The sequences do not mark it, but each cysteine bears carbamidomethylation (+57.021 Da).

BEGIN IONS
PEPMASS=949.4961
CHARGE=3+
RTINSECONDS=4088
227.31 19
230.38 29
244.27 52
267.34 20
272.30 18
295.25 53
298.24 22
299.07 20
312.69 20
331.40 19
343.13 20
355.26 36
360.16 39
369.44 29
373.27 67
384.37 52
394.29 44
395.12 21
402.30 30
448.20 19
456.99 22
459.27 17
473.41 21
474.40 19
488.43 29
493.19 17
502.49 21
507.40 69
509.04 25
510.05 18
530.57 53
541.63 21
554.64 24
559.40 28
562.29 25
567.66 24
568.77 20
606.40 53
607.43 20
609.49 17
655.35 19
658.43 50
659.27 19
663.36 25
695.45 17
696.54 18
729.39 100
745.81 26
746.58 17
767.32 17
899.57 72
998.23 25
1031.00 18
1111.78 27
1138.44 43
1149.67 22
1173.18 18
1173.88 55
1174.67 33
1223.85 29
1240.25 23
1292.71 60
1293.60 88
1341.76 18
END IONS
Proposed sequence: TQTAVASEEGPATLPEAEALLAQHAALR at M+1
Match probability: 0.25
Also possible: TQTAVASEEGPATLPEAEALLAQ(deam)HAALR 0.15; another sequence or form 0.60
Measured neutral mass: 2845.466 Da (M+1 peak)
Fragment assignments, assuming the first: 402.30 b4, 745.81 y14++, 1173.18 y23++, 695.45 y6

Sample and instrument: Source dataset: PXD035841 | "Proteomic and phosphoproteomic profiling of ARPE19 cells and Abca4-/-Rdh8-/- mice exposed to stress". Species listed for the study: Homo sapiens and Mus musculus. Peptides were produced with trypsin as the protease. Fragmentation: HCD; instrument: Orbitrap Fusion Lumos. Fragment m/z values are accurate only to about 0.5.